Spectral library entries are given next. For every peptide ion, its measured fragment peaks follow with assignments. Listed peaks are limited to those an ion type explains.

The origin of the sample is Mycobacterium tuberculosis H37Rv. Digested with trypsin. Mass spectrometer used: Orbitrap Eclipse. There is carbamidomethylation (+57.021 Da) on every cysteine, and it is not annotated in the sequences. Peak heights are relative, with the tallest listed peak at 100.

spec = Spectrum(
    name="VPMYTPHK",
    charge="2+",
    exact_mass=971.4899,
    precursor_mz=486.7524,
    mz_array=np.array([110.071, 129.101, 130.086, 147.112, 169.133, 197.127, 266.160, 284.171, 363.214, 381.223, 392.164, 428.213, 437.216, 464.257, 482.271, 493.209, 499.227, 627.321, 645.333, 758.362, 776.372, 873.428]),
    intensity_array=np.array([17, 35, 16, 23, 19, 11, 5, 11, 14, 67, 8, 17, 100, 6, 18, 10, 6, 19, 65, 20, 81, 35]),
    ann=["immonium H", "y1-H2O", "y1-NH3", "y1", "a2", "b2", "y2-H2O", "y2", "y3-H2O", "y3", "internal PMY", "y7-H2O++", "y7++", "y4-H2O", "y4", "internal PMYT", "internal YTPH", "y5-H2O", "y5", "y6-H2O", "y6", "y7"]
)
How sure: very high